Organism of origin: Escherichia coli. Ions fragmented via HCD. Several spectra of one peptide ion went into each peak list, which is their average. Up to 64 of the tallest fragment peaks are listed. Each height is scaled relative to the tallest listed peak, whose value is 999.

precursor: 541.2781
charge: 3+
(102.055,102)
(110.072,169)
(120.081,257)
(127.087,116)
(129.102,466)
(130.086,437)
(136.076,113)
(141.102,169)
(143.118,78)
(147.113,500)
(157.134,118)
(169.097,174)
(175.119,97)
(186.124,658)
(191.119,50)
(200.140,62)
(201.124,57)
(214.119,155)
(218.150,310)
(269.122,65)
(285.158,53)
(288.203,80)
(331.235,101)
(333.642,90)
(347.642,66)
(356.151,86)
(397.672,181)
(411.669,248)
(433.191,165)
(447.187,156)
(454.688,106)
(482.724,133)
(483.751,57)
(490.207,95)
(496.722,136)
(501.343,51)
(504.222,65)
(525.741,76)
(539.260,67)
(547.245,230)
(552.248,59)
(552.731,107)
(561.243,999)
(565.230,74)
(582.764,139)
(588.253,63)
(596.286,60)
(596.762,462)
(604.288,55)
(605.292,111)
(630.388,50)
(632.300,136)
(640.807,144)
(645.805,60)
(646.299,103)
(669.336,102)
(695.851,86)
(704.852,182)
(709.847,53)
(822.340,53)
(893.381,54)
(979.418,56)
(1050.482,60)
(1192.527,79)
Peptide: NVALEEQAVEAVLAK with a potassium ion in place of a proton (+37.956 Da); the site is not settled, firm
Interpreted peaks:
102.055  immonium E
129.102  y_1-H2O
130.086  y_1-NH3
147.113  y_1
186.124  a_2
200.140  y_2-H2O
201.124  y_2-NH3
214.119  b_2
218.150  y_2
285.158  b_3
331.235  y_3
501.343  y_5
604.288  y_11-NH3^2+
630.388  y_6
669.336  y_12^2+
695.851  y_13-H2O^2+
704.852  y_13^2+
822.340  b_7
893.381  b_8
1192.527  b_11